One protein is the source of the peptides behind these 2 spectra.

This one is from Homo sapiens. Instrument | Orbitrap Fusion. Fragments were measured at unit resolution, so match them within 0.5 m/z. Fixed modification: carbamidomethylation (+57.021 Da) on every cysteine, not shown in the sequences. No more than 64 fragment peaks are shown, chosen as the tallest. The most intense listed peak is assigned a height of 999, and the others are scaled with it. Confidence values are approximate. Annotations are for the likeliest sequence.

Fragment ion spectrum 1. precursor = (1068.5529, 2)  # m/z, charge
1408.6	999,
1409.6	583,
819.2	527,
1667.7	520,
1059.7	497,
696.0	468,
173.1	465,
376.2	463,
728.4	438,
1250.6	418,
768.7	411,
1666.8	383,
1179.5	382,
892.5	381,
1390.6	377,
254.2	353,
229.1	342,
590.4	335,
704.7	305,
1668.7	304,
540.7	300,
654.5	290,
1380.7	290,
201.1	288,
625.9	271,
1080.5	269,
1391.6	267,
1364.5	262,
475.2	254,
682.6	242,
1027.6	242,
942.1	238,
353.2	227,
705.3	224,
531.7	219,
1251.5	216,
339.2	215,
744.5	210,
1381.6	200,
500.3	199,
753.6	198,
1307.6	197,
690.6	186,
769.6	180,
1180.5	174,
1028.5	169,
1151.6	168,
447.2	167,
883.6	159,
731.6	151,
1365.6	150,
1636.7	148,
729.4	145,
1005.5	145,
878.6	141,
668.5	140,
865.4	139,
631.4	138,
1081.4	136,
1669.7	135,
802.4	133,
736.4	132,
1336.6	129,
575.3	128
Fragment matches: b13 at 1408.6, b13 M+1 at 1409.6, b15++ at 819.2, precursor-H2O++ at 1059.7, y6 at 728.4, b11 at 1250.6, b10 at 1179.5, b16++ at 892.5, b13-H2O at 1390.6, y2 at 254.2, b10++ or b5-NH3 at 590.4, b9++ at 540.7, b12++ at 654.5, a13 at 1380.7, b11++ at 625.9, b9 at 1080.5, b17++ at 942.1, y3 at 353.2, b11 M+1 at 1251.5, y4 at 500.3, b14++ at 753.6, b12 at 1307.6, b10 M+1 at 1180.5, a10 at 1151.6, b15 at 1636.7, y6 M+1 at 729.4, b7 at 865.4, y5 at 631.4, b9 M+1 at 1081.4, b6 at 736.4
Peptide candidates:
1. R[Label:13C(6)15N(4)]GHVFEESQVAGTPMFVVK[Label:13C(6)15N(2)] (99%)

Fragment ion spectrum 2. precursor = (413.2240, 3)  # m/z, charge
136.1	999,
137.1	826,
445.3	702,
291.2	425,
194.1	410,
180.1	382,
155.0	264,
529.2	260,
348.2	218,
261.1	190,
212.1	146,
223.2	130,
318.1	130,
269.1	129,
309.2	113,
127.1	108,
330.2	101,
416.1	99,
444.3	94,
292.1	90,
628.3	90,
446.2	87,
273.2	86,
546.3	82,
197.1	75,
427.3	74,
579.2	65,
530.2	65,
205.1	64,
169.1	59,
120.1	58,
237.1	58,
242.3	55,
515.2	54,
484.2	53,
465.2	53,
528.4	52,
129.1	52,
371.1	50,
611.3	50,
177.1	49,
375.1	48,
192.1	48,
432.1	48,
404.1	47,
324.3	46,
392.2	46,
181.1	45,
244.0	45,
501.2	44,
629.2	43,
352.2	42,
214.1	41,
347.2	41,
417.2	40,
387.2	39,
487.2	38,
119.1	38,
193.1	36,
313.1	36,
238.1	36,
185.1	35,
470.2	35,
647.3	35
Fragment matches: immonium Y at 136.1, y4 at 445.3, y2 at 291.2, y1 at 155.0, b5 at 529.2, y3 at 348.2, b2 at 261.1, y4++ at 223.2, b3 at 318.1, y3-H2O at 330.2, y4 M+1 at 446.2, y2-H2O at 273.2, y5 at 546.3, y4-H2O at 427.3, b5 M+1 at 530.2
Peptide candidates:
1. IM[Oxidation]GPNYTPGK[Label:13C(6)15N(2)]K[Label:13C(6)15N(2)] (99%)

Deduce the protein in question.
Elongation factor 2 (EEF2, P13639).

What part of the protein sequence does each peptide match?
IMGPNYTPGKK (429-439), RGHVFEESQVAGTPMFVVK (767-785).

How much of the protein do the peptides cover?
Coverage = 30/858 residues = 3%.